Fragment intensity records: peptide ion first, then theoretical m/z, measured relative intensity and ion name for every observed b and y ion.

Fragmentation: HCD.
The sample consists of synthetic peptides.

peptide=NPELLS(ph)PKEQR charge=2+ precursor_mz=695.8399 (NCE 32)
[175.119,30.0%] <y1>
[212.103,59.0%] <b2>
[303.178,50.0%] <y2>
[341.146,64.0%] <b3>
[432.220,16.0%] <y3>
[454.230,41.0%] <b4>
[525.771,9.0%] <y8(2+)>
[567.314,12.0%] <b5>
[638.818,72.0%] <y10(2+)>
[657.368,100.0%] <y5>
[824.366,17.0%] <y6>
[937.450,28.0%] <y7>
[1050.534,14.0%] <y8>

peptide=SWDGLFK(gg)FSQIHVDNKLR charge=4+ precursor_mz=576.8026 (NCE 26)
[265.674,3.0%] <y4(2+)>
[274.119,24.0%] <b2>
[389.146,5.0%] <b3>
[441.251,4.0%] <y7(2+)>
[446.167,2.0%] <b4>
[452.918,1.0%] <y11(3+)>
[474.732,1.0%] <b7(2+)>
[497.793,4.0%] <y8(2+)>
[530.341,2.0%] <y4>
[533.630,13.0%] <y12(3+)>
[559.251,4.0%] <b5>
[561.823,4.0%] <y9(2+)>
[582.653,28.0%] <y13(3+)>
[605.339,28.0%] <y10(2+)>
[620.348,7.0%] <y14(3+)>
[639.355,20.0%] <y15(3+)>
[645.368,3.0%] <y5>
[677.697,100.0%] <y16(3+)>
[678.873,58.0%] <y11(2+)>
[706.320,2.0%] <b6>
[739.724,8.0%] <y17(3+)>
[744.436,3.0%] <y6>
[799.942,14.0%] <y12(2+)>
[873.476,13.0%] <y13(2+)>
[881.495,3.0%] <y7>
[887.931,2.0%] <b14(2+)>
[948.457,2.0%] <b7>

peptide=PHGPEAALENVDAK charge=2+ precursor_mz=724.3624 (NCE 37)
[147.113,20.0%] <y1>
[218.150,42.0%] <y2>
[235.119,100.0%] <b2>
[292.140,13.0%] <b3>
[333.177,20.0%] <y3>
[432.245,4.0%] <y4>
[518.236,2.0%] <b5>
[546.288,15.0%] <y5>
[589.273,7.0%] <b6>
[660.310,13.0%] <b7>
[675.331,9.0%] <y6>
[675.836,11.0%] <y13(2+)>
[773.394,7.0%] <b8>
[788.415,10.0%] <y7>
[859.452,8.0%] <y8>
[902.437,9.0%] <b9>
[930.489,8.0%] <y9>
[1016.480,10.0%] <b10>
[1059.532,2.0%] <y10>
[1115.548,2.0%] <b11>
[1156.584,12.0%] <y11>
[1213.606,23.0%] <y12>
[1230.575,4.0%] <b12>

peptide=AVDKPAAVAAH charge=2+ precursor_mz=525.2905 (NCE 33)
[156.077,71.0%] <y1>
[171.113,21.0%] <b2>
[227.114,26.0%] <y2>
[286.140,12.0%] <b3>
[298.151,22.0%] <y3>
[318.677,10.0%] <y7(2+)>
[382.724,15.0%] <y8(2+)>
[397.219,12.0%] <y4>
[440.238,10.0%] <y9(2+)>
[468.257,10.0%] <y5>
[489.772,8.0%] <y10(2+)>
[539.294,6.0%] <y6>
[636.346,100.0%] <y7>
[653.362,11.0%] <b7>
[752.430,5.0%] <b8>
[764.441,8.0%] <y8>
[823.467,11.0%] <b9>
[879.468,20.0%] <y9>
[894.504,14.0%] <b10>